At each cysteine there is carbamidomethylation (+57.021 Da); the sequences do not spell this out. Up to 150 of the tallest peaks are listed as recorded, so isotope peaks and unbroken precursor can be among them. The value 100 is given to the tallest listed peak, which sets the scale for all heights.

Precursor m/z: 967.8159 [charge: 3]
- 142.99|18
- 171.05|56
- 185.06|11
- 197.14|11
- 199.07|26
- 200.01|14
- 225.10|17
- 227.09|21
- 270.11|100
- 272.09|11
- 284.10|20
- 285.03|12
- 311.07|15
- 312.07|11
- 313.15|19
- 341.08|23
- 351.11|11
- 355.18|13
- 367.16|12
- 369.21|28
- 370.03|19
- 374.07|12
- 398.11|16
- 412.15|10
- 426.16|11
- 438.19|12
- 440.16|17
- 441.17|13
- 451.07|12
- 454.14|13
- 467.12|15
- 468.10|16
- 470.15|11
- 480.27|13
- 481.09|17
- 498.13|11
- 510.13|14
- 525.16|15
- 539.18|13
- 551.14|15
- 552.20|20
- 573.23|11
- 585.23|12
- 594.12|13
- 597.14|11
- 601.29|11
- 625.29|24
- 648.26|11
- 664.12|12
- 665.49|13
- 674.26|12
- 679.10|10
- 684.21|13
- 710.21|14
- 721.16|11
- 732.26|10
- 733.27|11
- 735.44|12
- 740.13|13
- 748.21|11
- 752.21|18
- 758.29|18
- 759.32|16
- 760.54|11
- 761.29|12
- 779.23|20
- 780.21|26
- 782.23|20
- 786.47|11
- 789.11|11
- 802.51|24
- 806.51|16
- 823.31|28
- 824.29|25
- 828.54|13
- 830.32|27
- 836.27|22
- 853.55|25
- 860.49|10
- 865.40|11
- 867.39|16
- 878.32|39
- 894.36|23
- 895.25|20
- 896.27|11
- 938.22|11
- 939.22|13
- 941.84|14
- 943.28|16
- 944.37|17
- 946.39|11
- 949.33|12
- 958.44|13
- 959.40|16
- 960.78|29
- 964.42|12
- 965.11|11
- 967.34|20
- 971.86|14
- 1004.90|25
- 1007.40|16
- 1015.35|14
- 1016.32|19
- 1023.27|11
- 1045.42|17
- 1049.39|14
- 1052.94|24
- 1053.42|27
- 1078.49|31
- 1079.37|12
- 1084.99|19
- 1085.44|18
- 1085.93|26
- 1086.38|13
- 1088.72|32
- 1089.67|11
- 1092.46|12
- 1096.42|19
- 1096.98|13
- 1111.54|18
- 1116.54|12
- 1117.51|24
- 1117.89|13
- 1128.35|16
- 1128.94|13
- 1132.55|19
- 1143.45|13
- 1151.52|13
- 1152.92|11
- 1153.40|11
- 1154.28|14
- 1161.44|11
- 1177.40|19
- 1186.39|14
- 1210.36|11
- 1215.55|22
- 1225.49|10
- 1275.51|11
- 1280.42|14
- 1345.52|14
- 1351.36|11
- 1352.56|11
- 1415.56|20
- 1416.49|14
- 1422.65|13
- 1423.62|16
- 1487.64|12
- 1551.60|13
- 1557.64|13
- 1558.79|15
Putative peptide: GIVVVNSPEGNTIAAAEHALAM[Oxidation]M[Oxidation]LSMSR, probability 80%; alternatively GIVVVNSPEGNTIAAAEHALAM[Oxidation]MLSM[Oxidation]SR, probability 5%
Protein: D-3-phosphoglycerate dehydrogenase (Tery_4196, Q10X24)
Annotation under the best match: {"171.05": "b2+", "270.11": "b3+", "369.21": "b4+", "480.27": "y4+", "878.32": "y25+++ or b9-NH3+", "958.44": "y8+", "1422.65": "b15+ or y27++"}

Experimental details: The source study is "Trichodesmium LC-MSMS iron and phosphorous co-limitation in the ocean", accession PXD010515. The sample material stems from Trichodesmium erythraeum IMS101. Experimental condition: strain: IMS101. Protease for the digest: trypsin. These spectra were measured on Orbitrap Fusion. Fragment m/z values are accurate only to about 0.5.